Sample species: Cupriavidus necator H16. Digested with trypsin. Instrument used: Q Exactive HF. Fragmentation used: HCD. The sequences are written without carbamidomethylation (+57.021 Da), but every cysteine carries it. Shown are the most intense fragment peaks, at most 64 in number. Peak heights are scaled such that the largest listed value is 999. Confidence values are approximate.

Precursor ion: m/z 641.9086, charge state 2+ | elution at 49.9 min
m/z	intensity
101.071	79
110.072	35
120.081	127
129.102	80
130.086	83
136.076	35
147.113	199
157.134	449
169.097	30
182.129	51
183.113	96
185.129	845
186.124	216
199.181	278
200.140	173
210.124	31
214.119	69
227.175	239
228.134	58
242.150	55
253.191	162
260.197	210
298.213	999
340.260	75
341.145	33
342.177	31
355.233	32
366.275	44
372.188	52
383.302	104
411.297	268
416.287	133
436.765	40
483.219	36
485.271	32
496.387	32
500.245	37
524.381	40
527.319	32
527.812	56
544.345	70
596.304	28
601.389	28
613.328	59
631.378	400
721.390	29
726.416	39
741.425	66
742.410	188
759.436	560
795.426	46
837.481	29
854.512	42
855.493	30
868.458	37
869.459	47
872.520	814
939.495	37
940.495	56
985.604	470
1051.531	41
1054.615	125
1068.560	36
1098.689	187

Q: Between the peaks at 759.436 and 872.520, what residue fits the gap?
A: It works out to 113.084, which fits leucine or isoleucine (L/I) (residue mass 113.084).

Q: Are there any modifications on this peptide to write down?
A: Modifications to report: none.

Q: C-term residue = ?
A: K, lysine.

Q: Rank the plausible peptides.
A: ALLLLQSQGVIK
ID confidence: 0.99

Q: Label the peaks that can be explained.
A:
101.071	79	imm(Q)
110.072	35	unknown
120.081	127	unknown
129.102	80	y1-H2O
130.086	83	y1-NH3
136.076	35	unknown
147.113	199	y1
157.134	449	a2
169.097	30	unknown
182.129	51	unknown
183.113	96	unknown
185.129	845	b2
186.124	216	unknown
199.181	278	LL-CO internal
200.140	173	unknown
210.124	31	unknown
214.119	69	unknown
227.175	239	LL internal
228.134	58	unknown
242.150	55	LQ internal
253.191	162	unknown
260.197	210	y2
298.213	999	b3
340.260	75	LLL internal
341.145	33	unknown
342.177	31	unknown
355.233	32	LLQ internal
366.275	44	unknown
372.188	52	SQGV internal
383.302	104	a4
411.297	268	b4
416.287	133	y4
436.765	40	y8++
483.219	36	unknown
485.271	32	unknown
496.387	32	a5
500.245	37	unknown
524.381	40	b5
527.319	32	y5-NH3
527.812	56	unknown
544.345	70	y5
596.304	28	unknown
601.389	28	unknown
613.328	59	unknown
631.378	400	y6
721.390	29	unknown
726.416	39	unknown
741.425	66	y7-H2O
742.410	188	y7-NH3
759.436	560	y7
795.426	46	unknown
837.481	29	unknown
854.512	42	y8-H2O
855.493	30	y8-NH3
868.458	37	unknown
869.459	47	unknown
872.520	814	y8
939.495	37	unknown
940.495	56	unknown
985.604	470	y9
1051.531	41	unknown
1054.615	125	unknown
1068.560	36	unknown
1098.689	187	y10
Further peaks fit a co-eluting peptide: NVQAFVDNFVK, 2+, precursor 640.84. Ions: b2 = 214.119 | b3 = 342.177 | y6 = 721.390 | y7 = 868.458 | y8 = 939.495